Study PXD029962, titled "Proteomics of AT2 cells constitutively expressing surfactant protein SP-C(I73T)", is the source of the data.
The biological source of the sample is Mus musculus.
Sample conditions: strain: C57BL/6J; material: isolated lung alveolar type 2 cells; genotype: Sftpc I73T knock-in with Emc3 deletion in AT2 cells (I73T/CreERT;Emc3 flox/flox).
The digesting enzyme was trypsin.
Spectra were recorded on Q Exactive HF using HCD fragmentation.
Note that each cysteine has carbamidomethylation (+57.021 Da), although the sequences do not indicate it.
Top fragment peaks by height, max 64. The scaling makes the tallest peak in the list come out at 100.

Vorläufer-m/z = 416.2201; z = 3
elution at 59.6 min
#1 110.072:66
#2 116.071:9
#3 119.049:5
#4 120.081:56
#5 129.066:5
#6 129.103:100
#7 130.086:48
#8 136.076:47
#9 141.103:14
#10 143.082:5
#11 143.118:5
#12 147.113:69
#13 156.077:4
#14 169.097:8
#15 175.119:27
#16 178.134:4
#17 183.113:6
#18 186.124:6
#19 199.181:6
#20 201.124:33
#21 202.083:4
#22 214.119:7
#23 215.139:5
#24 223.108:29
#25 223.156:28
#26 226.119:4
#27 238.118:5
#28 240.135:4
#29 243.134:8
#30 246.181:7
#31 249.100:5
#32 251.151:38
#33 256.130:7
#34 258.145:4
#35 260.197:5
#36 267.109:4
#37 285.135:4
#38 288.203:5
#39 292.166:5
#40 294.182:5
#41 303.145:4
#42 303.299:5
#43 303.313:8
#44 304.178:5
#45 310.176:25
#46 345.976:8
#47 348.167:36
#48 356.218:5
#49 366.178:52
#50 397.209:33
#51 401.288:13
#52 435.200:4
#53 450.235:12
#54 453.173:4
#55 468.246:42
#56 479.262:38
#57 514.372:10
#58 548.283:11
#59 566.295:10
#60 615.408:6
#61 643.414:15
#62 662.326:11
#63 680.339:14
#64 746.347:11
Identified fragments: 147.113 = y_1 +K; 310.176 = y_2 +Y; 397.209 = y_3 +S; 468.246 = y_4 +A; 251.151 = b_2 +HL; 366.178 = b_3 +D; 479.262 = b_4 +L; 240.135 = b_4^2; 566.295 = b_5 +S; 680.339 = b_6 +N; 129.103 = y_1-H2O; 130.086 = y_1-NH3; 292.166 = y_2-H2O; 450.235 = y_4-H2O; 348.167 = b_3-H2O; 548.283 = b_5-H2O; 662.326 = b_6-H2O; 223.156 = a_2; 183.113 = int. LS-H2O; 186.124 = int. NV-CO; 201.124 = int. LS; 202.083 = int. SN; 214.119 = int. NV; 258.145 = int. VAS; 110.072 = imm. H; 136.076 = imm. Y
Ranking:
#1 HLDLSNVASYK (prob. 0.99)
Modifications: none
Chemical formula: C55H87N15O18
Theoretical neutral mass: 1245.6354 Da
Error: +2.5 ppm
From protein: Protein kinase C and casein kinase substrate in neurons protein 2 (Pacsin2, Q9WVE8)
Protein positions: 254-264
Taxon: Mus musculus